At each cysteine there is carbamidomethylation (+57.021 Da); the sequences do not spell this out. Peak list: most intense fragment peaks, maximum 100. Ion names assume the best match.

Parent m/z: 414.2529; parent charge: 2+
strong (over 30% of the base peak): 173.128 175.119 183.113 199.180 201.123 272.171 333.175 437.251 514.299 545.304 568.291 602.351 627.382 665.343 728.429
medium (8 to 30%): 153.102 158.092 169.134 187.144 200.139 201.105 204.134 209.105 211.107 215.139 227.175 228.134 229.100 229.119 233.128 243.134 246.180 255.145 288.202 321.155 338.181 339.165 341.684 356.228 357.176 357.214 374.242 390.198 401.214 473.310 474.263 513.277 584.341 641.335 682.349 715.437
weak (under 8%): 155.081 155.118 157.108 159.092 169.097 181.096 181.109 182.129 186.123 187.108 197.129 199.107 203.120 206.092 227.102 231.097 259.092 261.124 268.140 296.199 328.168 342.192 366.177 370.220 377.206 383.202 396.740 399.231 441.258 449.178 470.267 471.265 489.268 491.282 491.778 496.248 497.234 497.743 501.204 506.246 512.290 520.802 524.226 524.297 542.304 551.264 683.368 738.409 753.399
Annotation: 175.119 (y1+ +R) | 272.171 (y2+ +P) | 401.214 (y3+ +E) | 514.299 (y4+ +I) | 627.382 (y5+ +L) | 728.429 (y6+ +T) | 201.123 (b2+ +VT) | 157.108 (y1-H2O+) | 158.092 (y1-NH3+) | 255.145 (y2-NH3+) | 383.202 (y3-H2O+) | 183.113 (b2-H2O+) | 296.199 (b3-H2O+) | 173.128 (a2+)
Best match: VTLIEPR
Chance of being right: 0.65
Other possibilities: VTLLEPR - 0.35
The I/L forms fit the peaks equally well.
Probable co-eluting peptide: GAVEEAHAALDR [z=3] - 228.134 (b3+) | 357.176 (b4+) | 474.263 (y4+) | 545.304 (y5+) | 753.399 (y7+)

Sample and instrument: The study covers Alteromonas macleodii and Ruegeria pomeroyi DSS-3. Experimental condition: strain: DSS-3; material: cells; medium: glucose + acetate. Enzyme used for proteolysis: trypsin. Spectrometer: Orbitrap Fusion.